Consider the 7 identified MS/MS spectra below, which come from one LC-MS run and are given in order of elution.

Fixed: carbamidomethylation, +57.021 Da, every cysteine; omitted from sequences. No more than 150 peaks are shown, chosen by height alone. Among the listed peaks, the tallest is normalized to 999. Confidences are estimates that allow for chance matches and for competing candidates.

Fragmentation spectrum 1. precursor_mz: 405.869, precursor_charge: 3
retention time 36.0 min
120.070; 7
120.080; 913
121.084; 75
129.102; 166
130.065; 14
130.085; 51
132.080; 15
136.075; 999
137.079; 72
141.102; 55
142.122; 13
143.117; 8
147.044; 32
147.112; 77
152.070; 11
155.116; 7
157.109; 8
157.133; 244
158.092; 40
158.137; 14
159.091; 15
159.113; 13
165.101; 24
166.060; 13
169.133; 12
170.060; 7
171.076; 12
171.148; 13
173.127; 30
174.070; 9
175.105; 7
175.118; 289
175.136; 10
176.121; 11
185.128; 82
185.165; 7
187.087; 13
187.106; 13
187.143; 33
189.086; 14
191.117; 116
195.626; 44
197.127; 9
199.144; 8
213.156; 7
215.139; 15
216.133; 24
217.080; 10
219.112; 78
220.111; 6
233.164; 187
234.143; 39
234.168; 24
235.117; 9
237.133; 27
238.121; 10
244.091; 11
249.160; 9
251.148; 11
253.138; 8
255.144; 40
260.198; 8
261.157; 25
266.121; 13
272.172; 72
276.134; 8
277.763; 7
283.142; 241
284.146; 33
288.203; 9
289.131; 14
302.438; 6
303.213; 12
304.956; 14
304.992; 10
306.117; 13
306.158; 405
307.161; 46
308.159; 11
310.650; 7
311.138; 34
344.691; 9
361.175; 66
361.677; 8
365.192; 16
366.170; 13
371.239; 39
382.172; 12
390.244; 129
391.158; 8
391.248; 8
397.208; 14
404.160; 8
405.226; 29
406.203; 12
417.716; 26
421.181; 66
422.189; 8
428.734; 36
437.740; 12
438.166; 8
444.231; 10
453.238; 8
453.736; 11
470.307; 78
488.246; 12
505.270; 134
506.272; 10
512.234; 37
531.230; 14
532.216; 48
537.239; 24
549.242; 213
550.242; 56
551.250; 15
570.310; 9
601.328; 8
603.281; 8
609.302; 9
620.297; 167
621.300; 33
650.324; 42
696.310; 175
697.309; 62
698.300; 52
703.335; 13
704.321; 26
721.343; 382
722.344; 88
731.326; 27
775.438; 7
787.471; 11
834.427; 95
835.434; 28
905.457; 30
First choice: YFALTDDSKR
Probability correct: 0.99
Other candidates: nothing close
Chemical formula: C54H82N14O18; Calculated mass: 1214.5932 Da; Bond coverage: 8 of 9; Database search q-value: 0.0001; Taxon: Mus musculus; Observed mass: 1214.585 Da; Residues the ladder does not order: Y1-F2
Peak identities:
- 120.080: immonium F
- 121.084: immonium F iso1
- 136.075: immonium Y
- 137.079: immonium Y iso1
- 157.109: y1-H2O
- 157.133: internal AL-CO
- 158.092: y1-NH3
- 158.137: internal AL-CO iso1
- 175.118: y1
- 176.121: y1 iso1
- 185.128: internal AL
- 187.143: internal LT-CO
- 189.086: internal TD-CO
- 191.117: internal FA-CO
- 195.626: y3++
- 197.127: internal LT-H2O
- 215.139: internal LT
- 216.133: internal SK
- 217.080: internal TD
- 219.112: internal FA
- 253.138: y4++
- 283.142: a2
- 284.146: a2 iso1
- 303.213: y2
- 310.650: y5++
- 311.138: b2
- 361.175: y6++
- 361.677: y6++ iso1
- 382.172: b3
- 390.244: y3
- 391.248: y3 iso1
- 417.716: y7++
- 444.231: y8-H2O++
- 453.238: y8++
- 488.246: y4-NH3
- 505.270: y4
- 506.272: y4 iso1
- 620.297: y5
- 621.300: y5 iso1
- 703.335: y6-H2O
- 704.321: y6-NH3
- 721.343: y6
- 722.344: y6 iso1
- 834.427: y7
- 835.434: y7 iso1
- 905.457: y8

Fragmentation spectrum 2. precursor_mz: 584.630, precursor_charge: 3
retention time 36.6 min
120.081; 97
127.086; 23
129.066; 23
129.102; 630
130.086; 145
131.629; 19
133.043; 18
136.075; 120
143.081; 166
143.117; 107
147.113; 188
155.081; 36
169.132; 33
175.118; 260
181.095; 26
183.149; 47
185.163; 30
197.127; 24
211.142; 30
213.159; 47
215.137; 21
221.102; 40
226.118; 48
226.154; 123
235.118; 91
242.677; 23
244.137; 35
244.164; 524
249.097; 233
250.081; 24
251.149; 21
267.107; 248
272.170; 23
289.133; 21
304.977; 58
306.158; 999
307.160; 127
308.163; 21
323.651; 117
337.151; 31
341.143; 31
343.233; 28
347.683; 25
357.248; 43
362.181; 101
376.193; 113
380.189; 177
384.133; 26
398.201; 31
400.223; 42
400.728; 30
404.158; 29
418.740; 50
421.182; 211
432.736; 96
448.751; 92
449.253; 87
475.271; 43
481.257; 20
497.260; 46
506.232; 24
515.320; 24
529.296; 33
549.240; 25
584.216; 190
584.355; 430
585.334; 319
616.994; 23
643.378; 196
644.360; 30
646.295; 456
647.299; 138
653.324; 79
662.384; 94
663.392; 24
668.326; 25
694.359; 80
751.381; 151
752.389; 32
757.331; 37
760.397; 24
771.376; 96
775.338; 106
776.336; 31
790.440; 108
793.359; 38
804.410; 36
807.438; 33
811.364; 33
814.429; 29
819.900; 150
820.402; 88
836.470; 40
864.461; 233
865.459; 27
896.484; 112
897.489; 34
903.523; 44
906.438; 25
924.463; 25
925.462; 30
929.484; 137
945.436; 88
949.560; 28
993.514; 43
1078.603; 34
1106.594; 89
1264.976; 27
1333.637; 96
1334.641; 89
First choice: DRSWTELIVNHEPR
Probability correct: 0.90
Other candidates: nothing close
Chemical formula: C76H118N24O24; Calculated mass: 1750.8751 Da; Bond coverage: 6 of 13; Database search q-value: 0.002; Taxon: Mus musculus; Observed mass: 1750.868 Da; Residues the ladder does not order: D1-T5, V9-E12
Peak identities:
- 175.118: y1
- 244.137: a2
- 272.170: y2
- 323.651: b5++
- 376.193: y6++
- 432.736: y7++
- 646.295: b5
- 647.299: b5 iso1
- 751.381: y6
- 752.389: y6 iso1
- 757.331: b6-H2O
- 775.338: b6
- 776.336: b6 iso1
- 864.461: y7
- 865.459: y7 iso1
- 1106.594: y9
- 1333.637: b11-H2O
- 1334.641: b11-H2O iso1

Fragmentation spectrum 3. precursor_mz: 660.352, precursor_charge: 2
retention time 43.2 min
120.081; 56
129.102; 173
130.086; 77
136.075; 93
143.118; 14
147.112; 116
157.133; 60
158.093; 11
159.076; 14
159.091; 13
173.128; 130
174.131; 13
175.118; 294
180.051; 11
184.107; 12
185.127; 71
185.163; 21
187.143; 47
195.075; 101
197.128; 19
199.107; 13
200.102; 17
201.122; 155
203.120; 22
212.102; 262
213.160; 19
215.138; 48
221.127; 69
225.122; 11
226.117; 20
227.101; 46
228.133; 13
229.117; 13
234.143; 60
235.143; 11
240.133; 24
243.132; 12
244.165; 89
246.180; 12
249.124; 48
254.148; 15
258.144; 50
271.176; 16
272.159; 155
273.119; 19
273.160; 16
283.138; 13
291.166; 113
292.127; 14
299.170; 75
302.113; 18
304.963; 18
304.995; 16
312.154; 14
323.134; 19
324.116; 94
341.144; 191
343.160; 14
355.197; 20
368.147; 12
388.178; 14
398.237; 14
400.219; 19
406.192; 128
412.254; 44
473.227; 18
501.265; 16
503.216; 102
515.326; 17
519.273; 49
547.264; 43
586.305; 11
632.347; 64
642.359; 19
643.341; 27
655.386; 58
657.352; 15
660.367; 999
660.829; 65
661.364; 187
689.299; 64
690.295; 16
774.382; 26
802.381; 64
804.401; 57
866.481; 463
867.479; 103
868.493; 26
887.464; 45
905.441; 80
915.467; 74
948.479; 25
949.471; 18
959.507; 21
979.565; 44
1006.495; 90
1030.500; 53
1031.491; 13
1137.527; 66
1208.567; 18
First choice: NPEIPNPAIAQR
Probability correct: 0.90
Other candidates: nothing close
Chemical formula: C57H94N18O18; Calculated mass: 1318.6993 Da; Bond coverage: 5 of 11; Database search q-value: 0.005; Taxon: Mus musculus; Observed mass: 1318.689 Da; Residues the ladder does not order: N1-P2, P5-N6, P7-Q11
Peak identities:
- 158.093: y1-NH3
- 175.118: y1
- 184.107: a2
- 195.075: b2-NH3
- 212.102: b2
- 283.138: internal NPA
- 323.134: b3-H2O
- 324.116: b3-NH3
- 341.144: b3
- 655.386: y6
- 866.481: y8
- 867.479: y8 iso1
- 979.565: y9
Likely interfering peptide: IAMTTCEQIVR/2 at m/z 661.33, with b2 185.127, y4 515.326, y6 804.401, y7 905.441, y8 1006.495, y9 1137.527, y10 1208.567

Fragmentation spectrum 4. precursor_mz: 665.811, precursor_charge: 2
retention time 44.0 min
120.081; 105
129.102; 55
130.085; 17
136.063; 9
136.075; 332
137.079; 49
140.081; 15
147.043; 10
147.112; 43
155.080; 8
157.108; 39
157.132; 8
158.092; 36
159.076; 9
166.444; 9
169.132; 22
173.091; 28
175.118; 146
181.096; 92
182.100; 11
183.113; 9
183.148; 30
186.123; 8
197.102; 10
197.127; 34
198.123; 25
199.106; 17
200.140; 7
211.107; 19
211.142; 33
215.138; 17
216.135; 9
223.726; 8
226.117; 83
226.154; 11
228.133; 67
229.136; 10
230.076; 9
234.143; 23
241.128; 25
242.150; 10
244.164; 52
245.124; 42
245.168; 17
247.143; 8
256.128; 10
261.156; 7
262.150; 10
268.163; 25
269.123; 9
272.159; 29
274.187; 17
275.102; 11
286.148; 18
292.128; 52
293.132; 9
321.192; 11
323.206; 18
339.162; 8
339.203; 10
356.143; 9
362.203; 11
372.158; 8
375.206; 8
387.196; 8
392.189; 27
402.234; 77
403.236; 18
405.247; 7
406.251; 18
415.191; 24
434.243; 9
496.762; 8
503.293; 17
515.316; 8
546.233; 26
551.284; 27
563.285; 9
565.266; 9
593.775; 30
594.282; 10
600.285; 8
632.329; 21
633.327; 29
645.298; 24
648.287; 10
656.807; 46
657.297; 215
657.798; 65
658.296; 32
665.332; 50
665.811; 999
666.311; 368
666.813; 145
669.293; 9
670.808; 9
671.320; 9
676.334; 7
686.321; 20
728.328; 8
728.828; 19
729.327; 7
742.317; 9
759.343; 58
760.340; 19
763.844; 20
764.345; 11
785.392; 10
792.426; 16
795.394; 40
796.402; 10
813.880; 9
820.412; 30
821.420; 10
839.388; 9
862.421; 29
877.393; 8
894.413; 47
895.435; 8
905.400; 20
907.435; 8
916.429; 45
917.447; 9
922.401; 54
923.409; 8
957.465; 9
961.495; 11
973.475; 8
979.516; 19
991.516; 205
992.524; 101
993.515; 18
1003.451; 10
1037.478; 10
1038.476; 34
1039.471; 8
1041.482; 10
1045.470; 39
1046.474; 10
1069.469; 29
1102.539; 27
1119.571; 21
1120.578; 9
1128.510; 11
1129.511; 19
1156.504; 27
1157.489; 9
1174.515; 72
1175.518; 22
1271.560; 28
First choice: REEMVNYFSR
Probability correct: 0.99
Other candidates: nothing close
Chemical formula: C57H87N17O18S; Calculated mass: 1329.6136 Da; Bond coverage: 9 of 9; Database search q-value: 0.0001; Taxon: Mus musculus; Observed mass: 1329.607 Da; Residues the ladder does not order: none
Peak identities:
- 120.081: immonium F
- 136.075: immonium Y
- 137.079: immonium Y iso1
- 157.108: y1-H2O
- 158.092: y1-NH3
- 175.118: y1
- 245.124: y2-NH3
- 262.150: y2
- 269.123: b2-NH3
- 286.148: b2
- 387.196: a3
- 392.189: y3-NH3
- 415.191: b3
- 546.233: b4
- 645.298: b5
- 656.807: precursor-H2O++
- 657.297: precursor-NH3++
- 657.798: precursor-NH3++ iso1
- 658.296: precursor-NH3++ iso2
- 665.811: precursor++
- 666.311: precursor++ iso1
- 666.813: precursor++ iso2
- 669.293: y5-NH3
- 686.321: y5
- 742.317: b6-NH3
- 759.343: b6
- 760.340: b6 iso1
- 785.392: y6
- 894.413: a7
- 916.429: y7
- 922.401: b7
- 923.409: b7 iso1
- 1041.482: a8
- 1045.470: y8
- 1046.474: y8 iso1
- 1069.469: b8
- 1128.510: a9
- 1156.504: b9
- 1157.489: y9-NH3
- 1174.515: y9
- 1175.518: y9 iso1

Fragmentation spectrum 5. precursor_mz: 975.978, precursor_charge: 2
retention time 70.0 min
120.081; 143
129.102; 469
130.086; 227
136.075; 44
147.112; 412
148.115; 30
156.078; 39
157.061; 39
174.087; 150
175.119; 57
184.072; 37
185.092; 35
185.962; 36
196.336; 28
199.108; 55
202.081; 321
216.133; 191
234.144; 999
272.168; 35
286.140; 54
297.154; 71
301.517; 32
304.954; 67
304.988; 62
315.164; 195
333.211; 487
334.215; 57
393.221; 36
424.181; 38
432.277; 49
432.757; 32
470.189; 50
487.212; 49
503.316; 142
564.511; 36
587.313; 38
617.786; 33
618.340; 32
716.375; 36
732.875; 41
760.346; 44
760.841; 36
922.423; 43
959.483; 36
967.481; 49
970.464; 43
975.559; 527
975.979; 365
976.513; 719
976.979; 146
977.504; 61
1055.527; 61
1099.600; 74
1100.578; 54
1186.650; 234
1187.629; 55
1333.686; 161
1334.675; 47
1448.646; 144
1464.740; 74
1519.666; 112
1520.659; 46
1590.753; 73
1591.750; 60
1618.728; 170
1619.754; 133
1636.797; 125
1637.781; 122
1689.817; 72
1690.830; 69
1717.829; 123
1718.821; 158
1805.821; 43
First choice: NSLGDMFSPIRDDAVVSK
Probability correct: 0.99
Other candidates: nothing close
Chemical formula: C83H135N23O29S; Calculated mass: 1949.9517 Da; Bond coverage: 12 of 17; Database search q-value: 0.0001; Taxon: Mus musculus; Observed mass: 1949.941 Da; Residues the ladder does not order: N1-S2, G4-D5, P9-D12
Peak identities:
- 120.081: immonium F
- 129.102: y1-H2O
- 130.086: y1-NH3
- 147.112: y1
- 148.115: y1 iso1
- 174.087: a2
- 184.072: b2-H2O
- 185.092: internal SP
- 202.081: b2
- 216.133: y2-H2O
- 234.144: y2
- 286.140: internal LGD
- 297.154: b3-H2O
- 315.164: b3
- 333.211: y3
- 334.215: y3 iso1
- 432.277: y4
- 470.189: b5-NH3
- 487.212: b5
- 503.316: y5
- 618.340: y6
- 732.875: y13++
- 760.346: b14++
- 760.841: b14++ iso1
- 967.481: precursor-NH3++
- 975.979: precursor++
- 1099.600: y10
- 1186.650: y11
- 1333.686: y12
- 1448.646: b13
- 1464.740: y13
- 1519.666: b14
- 1520.659: b14 iso1
- 1590.753: a15
- 1591.750: a15 iso1
- 1618.728: b15
- 1619.754: y15-NH3
- 1636.797: y15
- 1689.817: a16
- 1690.830: a16 iso1
- 1717.829: b16
- 1718.821: b16 iso1

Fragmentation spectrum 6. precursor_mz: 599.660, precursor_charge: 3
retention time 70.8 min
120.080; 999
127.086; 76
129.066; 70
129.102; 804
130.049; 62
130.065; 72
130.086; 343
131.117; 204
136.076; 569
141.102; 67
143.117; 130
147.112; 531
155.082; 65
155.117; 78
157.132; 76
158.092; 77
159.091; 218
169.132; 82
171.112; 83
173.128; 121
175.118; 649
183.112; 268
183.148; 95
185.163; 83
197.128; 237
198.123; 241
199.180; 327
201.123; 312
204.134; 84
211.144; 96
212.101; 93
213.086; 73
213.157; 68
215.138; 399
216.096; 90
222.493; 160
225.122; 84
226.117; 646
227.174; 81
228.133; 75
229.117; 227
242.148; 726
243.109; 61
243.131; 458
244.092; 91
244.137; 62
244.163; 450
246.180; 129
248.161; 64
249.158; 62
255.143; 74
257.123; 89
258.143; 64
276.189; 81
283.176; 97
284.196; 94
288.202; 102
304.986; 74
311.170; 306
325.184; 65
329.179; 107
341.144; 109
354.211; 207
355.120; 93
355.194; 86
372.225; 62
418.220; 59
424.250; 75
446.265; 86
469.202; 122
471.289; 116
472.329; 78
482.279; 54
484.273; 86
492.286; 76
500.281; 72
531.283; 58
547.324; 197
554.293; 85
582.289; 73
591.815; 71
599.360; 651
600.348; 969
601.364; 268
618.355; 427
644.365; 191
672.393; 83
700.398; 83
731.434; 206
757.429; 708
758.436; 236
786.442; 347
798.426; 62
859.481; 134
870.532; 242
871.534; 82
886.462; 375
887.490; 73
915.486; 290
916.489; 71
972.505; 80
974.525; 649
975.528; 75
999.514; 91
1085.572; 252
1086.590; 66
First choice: LQLEVSQLEGSLQQPK
Probability correct: 0.99
Other candidates: nothing close
Chemical formula: C78H133N21O27; Calculated mass: 1795.9680 Da; Bond coverage: 10 of 15; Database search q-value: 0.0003; Taxon: Mus musculus; Observed mass: 1795.958 Da; Residues the ladder does not order: L1-Q2, L3-E4, V5-Q7, S11-L12
Peak identities:
- 129.102: y1-H2O
- 130.086: y1-NH3
- 147.112: y1
- 225.122: b2-NH3
- 242.148: b2
- 244.163: y2
- 354.211: y3-H2O
- 355.194: y3-NH3
- 372.225: y3
- 484.273: b4
- 500.281: y4
- 700.398: y6
- 757.429: y7
- 758.436: y7 iso1
- 798.426: b7
- 886.462: y8

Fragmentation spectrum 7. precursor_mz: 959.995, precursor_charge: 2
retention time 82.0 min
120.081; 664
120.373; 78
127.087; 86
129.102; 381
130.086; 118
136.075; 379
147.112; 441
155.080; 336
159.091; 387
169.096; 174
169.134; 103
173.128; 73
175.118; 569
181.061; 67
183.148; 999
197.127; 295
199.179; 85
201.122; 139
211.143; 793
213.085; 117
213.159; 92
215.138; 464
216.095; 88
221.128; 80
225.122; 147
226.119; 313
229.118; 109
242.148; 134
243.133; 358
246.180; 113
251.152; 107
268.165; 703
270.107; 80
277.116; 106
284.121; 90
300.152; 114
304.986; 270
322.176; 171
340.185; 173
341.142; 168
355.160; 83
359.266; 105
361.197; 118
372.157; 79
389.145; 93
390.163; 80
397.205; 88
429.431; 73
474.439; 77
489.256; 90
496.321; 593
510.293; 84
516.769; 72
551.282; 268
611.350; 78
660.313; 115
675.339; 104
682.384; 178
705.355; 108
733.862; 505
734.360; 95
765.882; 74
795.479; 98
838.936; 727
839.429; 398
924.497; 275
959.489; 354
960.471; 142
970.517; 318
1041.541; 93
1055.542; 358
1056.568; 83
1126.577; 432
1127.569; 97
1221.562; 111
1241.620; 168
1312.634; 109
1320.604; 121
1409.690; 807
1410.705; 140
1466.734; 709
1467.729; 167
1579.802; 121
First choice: ELPLGPADAMELADHLVK
Probability correct: 0.99
Other candidates: nothing close
Chemical formula: C85H139N21O27S; Calculated mass: 1917.9870 Da; Bond coverage: 16 of 17; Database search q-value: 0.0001; Observed mass: 1917.975 Da; Residues the ladder does not order: E1-L2
Peak identities:
- 127.087: internal GP-CO
- 129.102: y1-H2O
- 130.086: y1-NH3
- 147.112: y1
- 155.080: internal GP
- 169.096: internal PA
- 183.148: internal LP-CO
- 211.143: internal LP
- 213.159: internal LV
- 215.138: a2
- 225.122: b2-H2O
- 226.119: internal GPA
- 243.133: b2
- 246.180: y2
- 268.165: internal PLG
- 284.121: internal PAD
- 300.152: internal LAD
- 322.176: b3-H2O
- 340.185: b3
- 341.142: internal GPAD
- 355.160: internal PADA
- 359.266: y3
- 389.145: internal ADAM
- 496.321: y4
- 510.293: b5
- 551.282: internal PLGPAD
- 611.350: y5
- 682.384: y6
- 705.355: y13++
- 733.862: y14++
- 734.360: y14++ iso1
- 795.479: y7
- 838.936: y16++
- 924.497: y8
- 1055.542: y9
- 1126.577: y10
- 1241.620: y11
- 1312.634: y12
- 1409.690: y13
- 1410.705: y13 iso1
- 1466.734: y14
- 1467.729: y14 iso1
- 1579.802: y15

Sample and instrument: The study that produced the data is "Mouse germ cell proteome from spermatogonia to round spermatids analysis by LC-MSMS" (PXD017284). The analysed material came from Mus musculus. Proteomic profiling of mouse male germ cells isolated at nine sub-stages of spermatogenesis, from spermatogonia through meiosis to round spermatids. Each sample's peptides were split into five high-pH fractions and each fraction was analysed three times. Conditions of this sample: material: male germ cells; fraction: fraction 2. The peptides result from digestion with trypsin. Fragmentation was carried out by HCD, with Q Exactive HF as the instrument.